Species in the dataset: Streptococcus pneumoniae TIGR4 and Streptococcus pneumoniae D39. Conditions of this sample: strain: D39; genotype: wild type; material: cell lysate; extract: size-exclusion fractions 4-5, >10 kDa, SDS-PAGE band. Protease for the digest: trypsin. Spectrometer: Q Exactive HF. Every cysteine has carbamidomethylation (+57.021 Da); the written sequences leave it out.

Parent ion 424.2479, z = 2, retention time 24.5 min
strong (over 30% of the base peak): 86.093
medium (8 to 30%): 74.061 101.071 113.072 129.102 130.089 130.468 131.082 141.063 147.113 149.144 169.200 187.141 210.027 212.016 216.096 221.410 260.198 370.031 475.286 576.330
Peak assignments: 74.061 (T immonium), 101.071 (Q immonium), 129.102 (y1-H2O), 130.089 (y1-NH3), 131.082 (a2), 147.113 (y1), 260.198 (y2), 475.286 (y4), 576.330 (y5)
Peptide matches:
1. GTLTSQLK (98%)
Modifications: none | Chemical formula: C36H66N10O13 | Mass error: +0.2 ppm | Explained intensity: 36% | Bond coverage: 4 of 7 | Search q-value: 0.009 | From protein: Endonuclease MutS2 (mutS2, Q04M67) | Protein's organism: Streptococcus pneumoniae | Order taken from the database: G1-L3, S5-Q6